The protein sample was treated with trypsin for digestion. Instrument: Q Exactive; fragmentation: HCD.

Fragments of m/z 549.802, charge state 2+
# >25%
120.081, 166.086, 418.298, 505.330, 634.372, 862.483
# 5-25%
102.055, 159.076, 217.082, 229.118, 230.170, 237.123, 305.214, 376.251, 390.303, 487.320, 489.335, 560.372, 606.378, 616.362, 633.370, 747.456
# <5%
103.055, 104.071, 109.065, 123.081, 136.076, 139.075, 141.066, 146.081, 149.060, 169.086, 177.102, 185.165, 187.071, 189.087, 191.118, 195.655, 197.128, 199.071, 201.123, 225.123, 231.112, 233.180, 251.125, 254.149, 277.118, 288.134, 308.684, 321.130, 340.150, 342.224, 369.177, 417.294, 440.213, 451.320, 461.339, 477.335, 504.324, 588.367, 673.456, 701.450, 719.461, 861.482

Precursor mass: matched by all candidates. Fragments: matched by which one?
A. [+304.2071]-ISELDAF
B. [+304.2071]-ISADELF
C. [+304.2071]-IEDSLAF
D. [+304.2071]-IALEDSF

A

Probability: 0.98
Interpreted peaks: 166.09: y1; 237.12: y2; 418.30: b1; 505.33: b2; 634.37: b3; 747.46: b4; 862.48: b5; 487.32: b2-H2O; 616.36: b3-H2O; 390.30: a1; 477.34: a2; 606.38: a3; 719.46: a4; 159.08: DA-CO internal; 187.07: DA internal; 189.09: SE-CO internal; 199.07: SE-H2O internal; 201.12: LD-CO internal; 217.08: SE internal; 229.12: LD internal; 102.06: imm. E; 120.08: imm. F; 305.21: whole tag